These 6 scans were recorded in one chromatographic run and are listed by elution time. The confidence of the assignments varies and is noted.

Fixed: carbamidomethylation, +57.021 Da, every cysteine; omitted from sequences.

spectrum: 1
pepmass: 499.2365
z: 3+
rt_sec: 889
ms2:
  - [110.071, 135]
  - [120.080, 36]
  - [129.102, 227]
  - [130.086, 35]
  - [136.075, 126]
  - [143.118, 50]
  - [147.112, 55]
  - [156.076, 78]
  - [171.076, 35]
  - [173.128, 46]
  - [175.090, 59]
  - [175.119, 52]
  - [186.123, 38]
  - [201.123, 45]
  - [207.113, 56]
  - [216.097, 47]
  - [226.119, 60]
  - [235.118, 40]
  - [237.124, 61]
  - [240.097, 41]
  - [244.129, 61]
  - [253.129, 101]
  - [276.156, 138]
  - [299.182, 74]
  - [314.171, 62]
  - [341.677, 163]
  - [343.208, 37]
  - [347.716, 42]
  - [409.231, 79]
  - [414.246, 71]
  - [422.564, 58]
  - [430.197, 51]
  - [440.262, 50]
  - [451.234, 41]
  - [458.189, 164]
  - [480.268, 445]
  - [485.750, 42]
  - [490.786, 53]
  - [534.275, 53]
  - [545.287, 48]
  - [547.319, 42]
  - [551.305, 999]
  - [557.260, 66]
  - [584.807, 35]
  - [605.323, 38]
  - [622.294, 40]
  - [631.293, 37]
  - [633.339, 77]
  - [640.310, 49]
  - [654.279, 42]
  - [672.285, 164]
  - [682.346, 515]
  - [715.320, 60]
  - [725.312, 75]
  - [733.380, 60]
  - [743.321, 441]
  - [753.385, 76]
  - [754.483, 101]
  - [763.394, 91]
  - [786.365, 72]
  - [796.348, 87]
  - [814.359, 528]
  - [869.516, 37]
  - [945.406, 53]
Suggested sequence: ADDGVVDAEFTEVK picked at isotope +1
Estimated probability: 0.55
Explained peaks: immonium F 120.08 | y1-H2O 129.10 | y1-NH3 130.09 | y1 147.11 | a5 430.20 | b5 458.19 | b6 557.26 | b7-H2O 654.28 | b7 672.29 | b8-H2O 725.31 | b8 743.32

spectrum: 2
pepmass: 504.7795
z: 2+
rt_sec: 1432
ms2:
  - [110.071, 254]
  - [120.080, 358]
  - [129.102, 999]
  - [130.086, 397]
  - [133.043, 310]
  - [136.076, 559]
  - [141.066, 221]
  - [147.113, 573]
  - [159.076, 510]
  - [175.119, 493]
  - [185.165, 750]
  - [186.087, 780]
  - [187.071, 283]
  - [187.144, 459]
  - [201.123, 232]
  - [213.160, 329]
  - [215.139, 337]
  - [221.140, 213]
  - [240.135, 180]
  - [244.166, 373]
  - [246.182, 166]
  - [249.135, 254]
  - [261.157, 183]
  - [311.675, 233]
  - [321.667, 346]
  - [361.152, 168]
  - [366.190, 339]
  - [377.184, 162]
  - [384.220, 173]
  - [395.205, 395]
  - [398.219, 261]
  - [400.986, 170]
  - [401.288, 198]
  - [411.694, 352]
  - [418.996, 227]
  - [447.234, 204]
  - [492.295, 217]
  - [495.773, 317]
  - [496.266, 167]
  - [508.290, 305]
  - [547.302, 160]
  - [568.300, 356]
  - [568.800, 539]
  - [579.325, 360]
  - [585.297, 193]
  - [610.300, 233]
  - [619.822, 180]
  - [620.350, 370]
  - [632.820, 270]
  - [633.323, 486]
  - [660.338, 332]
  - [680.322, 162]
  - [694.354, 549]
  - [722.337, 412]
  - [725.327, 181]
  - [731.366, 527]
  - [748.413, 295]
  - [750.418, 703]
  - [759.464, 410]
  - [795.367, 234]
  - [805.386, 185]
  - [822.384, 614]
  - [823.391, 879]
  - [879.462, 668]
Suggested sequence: KEYADILR picked at isotope +1
Estimated probability: 0.80
Explained peaks: immonium Y 136.08 | y1 175.12 | b2-H2O 240.14 | y3 401.29 | precursor-NH3²⁺ 495.77 | y6 750.42 | y7 879.46

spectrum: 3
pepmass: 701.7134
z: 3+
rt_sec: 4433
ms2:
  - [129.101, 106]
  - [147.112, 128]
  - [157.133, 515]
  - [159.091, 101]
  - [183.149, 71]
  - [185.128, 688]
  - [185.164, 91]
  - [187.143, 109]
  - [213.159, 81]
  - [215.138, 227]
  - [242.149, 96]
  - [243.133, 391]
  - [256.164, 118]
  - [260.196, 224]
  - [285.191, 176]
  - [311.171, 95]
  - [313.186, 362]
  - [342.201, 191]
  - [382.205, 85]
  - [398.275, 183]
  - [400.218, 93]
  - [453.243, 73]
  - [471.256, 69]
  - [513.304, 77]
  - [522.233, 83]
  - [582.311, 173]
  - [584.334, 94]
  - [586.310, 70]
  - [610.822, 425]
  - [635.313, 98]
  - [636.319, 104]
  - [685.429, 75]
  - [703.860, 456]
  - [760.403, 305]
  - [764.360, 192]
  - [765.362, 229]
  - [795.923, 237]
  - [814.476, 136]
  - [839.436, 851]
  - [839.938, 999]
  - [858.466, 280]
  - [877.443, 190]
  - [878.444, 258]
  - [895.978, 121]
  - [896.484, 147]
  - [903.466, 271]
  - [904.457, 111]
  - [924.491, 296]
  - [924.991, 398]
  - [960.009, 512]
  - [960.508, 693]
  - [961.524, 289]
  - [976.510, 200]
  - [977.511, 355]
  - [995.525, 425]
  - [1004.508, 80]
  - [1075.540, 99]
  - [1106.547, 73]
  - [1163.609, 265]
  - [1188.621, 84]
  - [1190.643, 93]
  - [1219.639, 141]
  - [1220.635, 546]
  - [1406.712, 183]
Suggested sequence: IAAGISALWGPAHGGANEAVLK
Estimated probability: 0.99
Explained peaks: y1-H2O 129.10 | y1 147.11 | a2 157.13 | immonium W 159.09 | b2 185.13 | internal VL-CO 185.16 | internal VL 213.16 | internal AGI 242.15 | b3 256.16 | y2 260.20 | a4 285.19 | b4 313.19 | b6 513.30 | y12²⁺ 582.31 | b7 584.33 | y13²⁺ 610.82 | y14²⁺ 703.86 | y15²⁺ 760.40 | y16²⁺ 795.92 | y17²⁺ 839.44 | y17²⁺ M+1 839.94 | y9 858.47 | y18²⁺ 895.98 | y18²⁺ M+1 896.48 | y19²⁺ 924.49 | y19²⁺ M+1 924.99 | y20²⁺ 960.01 | y20²⁺ M+1 960.51 | y10-H2O 977.51 | y10 995.53 | y12 1163.61 | y13 1220.64 | y14 1406.71

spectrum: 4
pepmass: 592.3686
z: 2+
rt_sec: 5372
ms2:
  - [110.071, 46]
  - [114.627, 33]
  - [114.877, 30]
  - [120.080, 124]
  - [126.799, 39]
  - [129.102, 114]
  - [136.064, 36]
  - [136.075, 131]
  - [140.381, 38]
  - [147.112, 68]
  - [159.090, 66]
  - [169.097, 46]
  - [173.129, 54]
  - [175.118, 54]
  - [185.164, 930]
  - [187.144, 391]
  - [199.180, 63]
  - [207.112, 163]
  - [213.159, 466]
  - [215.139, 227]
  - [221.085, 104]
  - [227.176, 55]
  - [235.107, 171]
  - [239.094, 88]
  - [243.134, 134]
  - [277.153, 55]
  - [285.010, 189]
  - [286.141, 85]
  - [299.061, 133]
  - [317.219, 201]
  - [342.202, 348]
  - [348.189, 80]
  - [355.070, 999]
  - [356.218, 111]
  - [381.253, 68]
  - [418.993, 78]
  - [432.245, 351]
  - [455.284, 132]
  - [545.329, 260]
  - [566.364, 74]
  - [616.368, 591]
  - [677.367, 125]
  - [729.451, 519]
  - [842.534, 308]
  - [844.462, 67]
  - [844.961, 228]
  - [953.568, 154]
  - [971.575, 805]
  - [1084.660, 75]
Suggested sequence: VIELLALN[Deamidated]GLK
Estimated probability: 0.99
Explained peaks: y1-H2O 129.10 | y1 147.11 | a2 185.16 | internal LL-CO 199.18 | b2 213.16 | internal IE-CO 215.14 | internal LL 227.18 | internal IE 243.13 | internal LN[Deamidated]G 286.14 | y3 317.22 | b3 342.20 | internal IEL 356.22 | y4 432.25 | b4 455.28 | y5 545.33 | y6 616.37 | y7 729.45 | y8 842.53 | y9-H2O 953.57 | y9 971.58 | y10 1084.66

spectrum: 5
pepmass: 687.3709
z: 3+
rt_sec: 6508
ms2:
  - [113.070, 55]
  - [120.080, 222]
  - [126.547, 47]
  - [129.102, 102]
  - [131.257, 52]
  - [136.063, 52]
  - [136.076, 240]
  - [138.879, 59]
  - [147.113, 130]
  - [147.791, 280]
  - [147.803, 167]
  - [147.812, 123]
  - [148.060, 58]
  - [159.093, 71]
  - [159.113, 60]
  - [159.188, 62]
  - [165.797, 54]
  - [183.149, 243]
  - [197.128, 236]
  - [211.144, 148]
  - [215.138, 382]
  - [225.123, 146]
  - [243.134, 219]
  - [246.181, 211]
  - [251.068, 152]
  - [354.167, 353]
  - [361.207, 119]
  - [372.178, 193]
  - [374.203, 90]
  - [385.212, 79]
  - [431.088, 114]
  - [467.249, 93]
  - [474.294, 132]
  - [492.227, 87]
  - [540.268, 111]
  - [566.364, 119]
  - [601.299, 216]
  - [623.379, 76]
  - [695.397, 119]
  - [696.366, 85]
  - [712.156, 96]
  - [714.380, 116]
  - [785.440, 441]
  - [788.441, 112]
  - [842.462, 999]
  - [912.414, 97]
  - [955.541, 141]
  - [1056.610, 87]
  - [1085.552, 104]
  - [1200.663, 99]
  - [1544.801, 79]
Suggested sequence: EIELPIYSGTLGPDVIDVK picked at isotope +2
Estimated probability: 0.99
Explained peaks: y1-H2O 129.10 | immonium Y 136.08 | y1 147.11 | internal LP-CO 183.15 | internal LP 211.14 | a2 215.14 | b2-H2O 225.12 | b2 243.13 | y2 246.18 | b3-H2O 354.17 | y3 361.21 | b3 372.18 | b4-H2O 467.25 | y4 474.29 | internal PDVID 540.27 | b6 695.40 | y7 785.44 | y8 842.46 | y9 955.54 | b10-H2O 1085.55

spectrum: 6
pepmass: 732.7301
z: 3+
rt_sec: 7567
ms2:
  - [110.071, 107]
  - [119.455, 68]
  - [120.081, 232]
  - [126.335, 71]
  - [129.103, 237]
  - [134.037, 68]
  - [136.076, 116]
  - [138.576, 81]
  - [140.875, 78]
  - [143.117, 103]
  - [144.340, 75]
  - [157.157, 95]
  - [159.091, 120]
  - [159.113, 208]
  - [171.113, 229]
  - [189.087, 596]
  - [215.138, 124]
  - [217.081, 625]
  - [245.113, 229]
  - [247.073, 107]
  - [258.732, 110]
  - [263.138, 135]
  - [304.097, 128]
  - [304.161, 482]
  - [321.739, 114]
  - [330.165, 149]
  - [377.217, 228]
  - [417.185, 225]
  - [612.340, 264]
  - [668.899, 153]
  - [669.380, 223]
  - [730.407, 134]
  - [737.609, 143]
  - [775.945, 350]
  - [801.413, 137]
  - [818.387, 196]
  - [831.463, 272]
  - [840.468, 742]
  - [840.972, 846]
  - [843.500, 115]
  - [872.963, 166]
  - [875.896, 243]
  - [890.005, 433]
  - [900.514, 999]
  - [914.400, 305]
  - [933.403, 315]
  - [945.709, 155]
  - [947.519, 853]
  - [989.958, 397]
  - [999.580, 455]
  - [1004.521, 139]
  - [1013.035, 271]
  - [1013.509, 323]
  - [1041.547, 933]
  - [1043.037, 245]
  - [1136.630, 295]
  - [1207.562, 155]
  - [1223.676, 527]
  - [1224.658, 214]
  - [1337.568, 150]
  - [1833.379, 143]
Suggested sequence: LGMDVETLLSHVGIEAELLR picked at isotope +1
Estimated probability: 0.99
Explained peaks: immonium H 110.07 | a2 143.12 | b2 171.11 | internal TL 215.14 | internal MD 247.07 | internal GMD 304.10 | internal VET 330.17 | b4 417.19 | y11²⁺ 612.34 | y6 730.41 | y14²⁺ 775.95 | y15-H2O²⁺ 831.46 | y15²⁺ 840.47 | y15²⁺ M+1 840.97 | y7 843.50 | y16²⁺ 890.01 | y8 900.51 | y17²⁺ 947.52 | y9 999.58 | y18-NH3²⁺ 1004.52 | y18²⁺ 1013.04 | y19²⁺ 1041.55 | y10 1136.63 | y11 1223.68

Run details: Enzymatic digestion was performed using trypsin. The spectra come from LTQ Orbitrap, and fragmentation was by HCD.